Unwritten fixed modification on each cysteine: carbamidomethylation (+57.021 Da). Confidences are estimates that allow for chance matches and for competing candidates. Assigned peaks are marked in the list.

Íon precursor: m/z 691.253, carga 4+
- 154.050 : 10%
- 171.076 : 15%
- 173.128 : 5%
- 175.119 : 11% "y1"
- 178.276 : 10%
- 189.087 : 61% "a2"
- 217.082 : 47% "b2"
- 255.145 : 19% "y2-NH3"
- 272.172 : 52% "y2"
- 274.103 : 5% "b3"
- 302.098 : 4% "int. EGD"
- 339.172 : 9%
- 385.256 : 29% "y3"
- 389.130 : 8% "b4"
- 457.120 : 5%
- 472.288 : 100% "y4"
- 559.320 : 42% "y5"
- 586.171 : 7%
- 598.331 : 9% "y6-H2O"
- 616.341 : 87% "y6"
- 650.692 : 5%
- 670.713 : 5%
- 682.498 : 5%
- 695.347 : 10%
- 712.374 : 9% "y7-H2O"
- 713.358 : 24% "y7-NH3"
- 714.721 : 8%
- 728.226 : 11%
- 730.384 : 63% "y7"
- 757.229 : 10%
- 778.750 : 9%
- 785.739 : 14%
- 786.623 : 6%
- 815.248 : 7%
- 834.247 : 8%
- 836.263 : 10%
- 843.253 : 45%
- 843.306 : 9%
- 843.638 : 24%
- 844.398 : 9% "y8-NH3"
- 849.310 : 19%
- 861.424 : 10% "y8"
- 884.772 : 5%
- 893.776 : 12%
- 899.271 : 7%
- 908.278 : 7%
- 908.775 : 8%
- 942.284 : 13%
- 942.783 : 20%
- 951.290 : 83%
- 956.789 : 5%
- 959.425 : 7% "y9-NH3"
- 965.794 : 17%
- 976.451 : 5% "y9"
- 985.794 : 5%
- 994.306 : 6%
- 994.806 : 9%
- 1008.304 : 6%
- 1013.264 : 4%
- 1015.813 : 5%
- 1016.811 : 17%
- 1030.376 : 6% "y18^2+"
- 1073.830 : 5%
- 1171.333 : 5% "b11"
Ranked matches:
  SEGDEGQADEDEQQDDDMNGSSLPR + a calcium ion in place of two protons (+37.947 Da) (site open) [good]
Taxon: Saccharomyces cerevisiae | Measured neutral mass: 2760.983 Da

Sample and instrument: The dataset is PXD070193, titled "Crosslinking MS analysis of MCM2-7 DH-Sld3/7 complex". organism=Saccharomyces cerevisiae. The digesting enzyme was trypsin. The mass spectrometer was Orbitrap Fusion Lumos.